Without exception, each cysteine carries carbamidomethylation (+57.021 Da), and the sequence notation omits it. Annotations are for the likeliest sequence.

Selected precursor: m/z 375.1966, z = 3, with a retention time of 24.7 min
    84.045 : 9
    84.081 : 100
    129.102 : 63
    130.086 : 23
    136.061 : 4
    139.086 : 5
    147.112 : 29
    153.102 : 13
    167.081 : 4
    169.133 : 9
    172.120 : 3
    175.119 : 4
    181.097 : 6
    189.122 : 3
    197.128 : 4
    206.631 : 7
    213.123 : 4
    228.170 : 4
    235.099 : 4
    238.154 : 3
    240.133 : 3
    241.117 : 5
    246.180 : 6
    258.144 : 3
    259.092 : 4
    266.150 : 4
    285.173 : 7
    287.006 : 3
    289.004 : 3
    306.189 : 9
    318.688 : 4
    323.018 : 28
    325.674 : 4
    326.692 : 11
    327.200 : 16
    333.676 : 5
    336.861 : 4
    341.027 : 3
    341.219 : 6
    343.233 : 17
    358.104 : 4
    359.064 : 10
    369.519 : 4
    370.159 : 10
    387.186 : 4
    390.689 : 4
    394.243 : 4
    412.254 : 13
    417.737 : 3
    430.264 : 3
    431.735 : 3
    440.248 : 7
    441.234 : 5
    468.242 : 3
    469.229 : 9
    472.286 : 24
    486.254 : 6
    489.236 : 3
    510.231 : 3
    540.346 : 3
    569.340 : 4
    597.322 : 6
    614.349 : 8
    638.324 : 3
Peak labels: 84.045 [imm(E-H2O)]; 84.081 [imm(K-NH3)]; 129.102 [y1-H2O]; 130.086 [y1-NH3]; 147.112 [y1]; 172.120 [y3^2]; 206.631 [y4-H3PO4^2]; 228.170 [y2-H2O]; 240.133 [b2-H2O]; 241.117 [b2-NH3]; 246.180 [y2]; 258.144 [b2]; 343.233 [y3]; 369.519 [precursor-NH3^3]; 370.159 [b3-NH3]; 387.186 [b3]; 412.254 [y4-H3PO4]; 440.248 [b8-H3PO4^2]; 468.242 [b4-H2O]; 469.229 [b4-NH3]; 486.254 [b4]; 489.236 [b8^2]; 510.231 [y4]; 540.346 [y5-H3PO4]; 597.322 [b5-NH3]; 614.349 [b5]; 638.324 [y5]
Peptide call: KEEVKS[Phospho]PVK [confident]
Elemental formula: C46H83N12O18P; Theoretical neutral mass: 1122.5686 Da; Mass error: -0.6 ppm; Residues the ladder does not order: K1-E2

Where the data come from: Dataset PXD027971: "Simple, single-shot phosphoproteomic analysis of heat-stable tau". The study covers Macaca mulatta and Rattus norvegicus. Experimental condition: material: dorsolateral prefrontal cortex; time: 28.6 years of age; age group: aged; extract: heat-stable fraction, TiO2 phosphopeptide enrichment. Protein cleavage by trypsin. The data come from Q Exactive.